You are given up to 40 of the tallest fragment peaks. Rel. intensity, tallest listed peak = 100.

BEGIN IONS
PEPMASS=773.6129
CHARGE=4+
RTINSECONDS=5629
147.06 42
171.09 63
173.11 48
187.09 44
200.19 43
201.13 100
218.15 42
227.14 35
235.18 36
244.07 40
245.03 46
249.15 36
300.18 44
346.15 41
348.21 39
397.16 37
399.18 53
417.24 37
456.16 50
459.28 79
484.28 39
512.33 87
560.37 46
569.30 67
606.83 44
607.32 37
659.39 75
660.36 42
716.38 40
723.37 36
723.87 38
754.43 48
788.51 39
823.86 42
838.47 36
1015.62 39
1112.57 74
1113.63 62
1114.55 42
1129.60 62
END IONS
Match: (+57.02)-DPEGLFLQDNIVAEFSVDENGHMSATAK (prob. 40%)
Precursor neutral mass: 3090.422 Da
Assigned peaks: 147.06 = y1; 173.11 = b1; 200.19 = y2-H2O; 218.15 = y2; 399.18 = b3; 456.16 = b4; 569.30 = b5; 716.38 = b6

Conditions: The peptides result from digestion with trypsin. Fragmentation method: HCD. Fragment masses are of low resolution, good to about 0.5 m/z.